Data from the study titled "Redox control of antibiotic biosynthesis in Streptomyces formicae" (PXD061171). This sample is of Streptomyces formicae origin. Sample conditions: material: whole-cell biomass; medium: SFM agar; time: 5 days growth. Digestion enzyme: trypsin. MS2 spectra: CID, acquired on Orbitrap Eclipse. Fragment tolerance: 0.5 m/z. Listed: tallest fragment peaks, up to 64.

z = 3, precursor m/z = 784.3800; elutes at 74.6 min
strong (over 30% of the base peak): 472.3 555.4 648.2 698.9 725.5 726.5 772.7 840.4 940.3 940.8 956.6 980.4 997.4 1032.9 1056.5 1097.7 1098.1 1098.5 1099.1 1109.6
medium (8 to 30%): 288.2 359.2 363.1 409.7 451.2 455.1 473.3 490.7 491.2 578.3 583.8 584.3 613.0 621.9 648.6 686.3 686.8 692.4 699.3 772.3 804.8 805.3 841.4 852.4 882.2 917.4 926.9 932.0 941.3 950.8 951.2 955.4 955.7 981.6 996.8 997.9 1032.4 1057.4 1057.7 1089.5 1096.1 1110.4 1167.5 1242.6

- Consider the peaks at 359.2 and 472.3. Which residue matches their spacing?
  The match is leucine or isoleucine (L/I): gap 113.1, residue mass 113.1.

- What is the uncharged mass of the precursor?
  2350.118 Da, obtained as 3 × (m/z − 1.00728).

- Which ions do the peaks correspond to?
  288.2 -> y2, 359.2 -> y3, 472.3 -> y4, 473.3 -> y4 iso1, 578.3 -> b2, 621.9 -> y12^2+, 648.2 -> b9^2+, 686.3 -> y13^2+, 692.4 -> b3, 698.9 -> b10^2+, 725.5 -> y7, 726.5 -> y7 iso1, 804.8 -> b12-18^2+, 840.4 -> y8, 841.4 -> y8 iso1, 852.4 -> b4, 940.8 -> b15^2+, 955.4 -> y9, 980.4 -> b6 or y18^2+, 997.4 -> b16^2+, 1032.9 -> b17^2+, 1056.5 -> y10, 1057.4 -> y10 iso1, 1089.5 -> b18^2+, 1109.6 -> b7, 1110.4 -> b7 iso1, 1242.6 -> y12

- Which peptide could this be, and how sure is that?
  (tmtpro)-SWNC(cam)GAEGETDDPGVLALR
Conf.: 0.99

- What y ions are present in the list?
  y2, y3, y4, y7, y8, y9, y10, y12 and y13.

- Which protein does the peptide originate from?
  Glycogen debranching enzyme (KY5_6311c, A0A291QHX7), residues 481 to 499.